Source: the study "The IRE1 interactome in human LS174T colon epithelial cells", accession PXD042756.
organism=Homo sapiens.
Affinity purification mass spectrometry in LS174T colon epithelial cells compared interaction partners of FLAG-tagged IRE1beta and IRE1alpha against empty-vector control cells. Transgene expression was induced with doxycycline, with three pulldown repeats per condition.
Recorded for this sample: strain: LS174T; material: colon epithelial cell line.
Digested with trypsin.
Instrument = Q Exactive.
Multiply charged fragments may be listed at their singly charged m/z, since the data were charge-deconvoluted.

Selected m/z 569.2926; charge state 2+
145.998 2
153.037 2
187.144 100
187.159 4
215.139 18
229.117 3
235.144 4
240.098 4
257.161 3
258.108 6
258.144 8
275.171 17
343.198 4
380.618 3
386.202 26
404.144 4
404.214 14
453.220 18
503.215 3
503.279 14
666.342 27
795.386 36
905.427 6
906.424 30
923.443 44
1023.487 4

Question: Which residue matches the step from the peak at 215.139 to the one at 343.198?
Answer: The spacing of 128.059 matches glutamine (Q), whose residue mass is 128.059.

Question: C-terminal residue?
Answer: K, lysine.

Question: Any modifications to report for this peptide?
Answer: Modifications to report: none.

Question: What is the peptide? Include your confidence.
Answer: TLQEYVEQK (confidence 0.99)

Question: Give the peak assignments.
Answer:
  187.144 a2
  923.443 y7
  795.386 y6
  906.424 y7-NH3
  666.342 y5
  386.202 y3-H2O
  215.139 b2
  453.220 y7-H2O++
  275.171 y2
  404.214 y3
  503.279 y4
  258.144 y2-NH3
  258.108 int. QE
  905.427 y7-H2O
  343.198 b3
  240.098 int. QE-H2O
  257.161 y2-H2O
  229.117 int. VE

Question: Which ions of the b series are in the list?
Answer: b2 and b3.

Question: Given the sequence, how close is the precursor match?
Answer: The theoretical m/z is 569.2930, which gives an error of -0.6 ppm.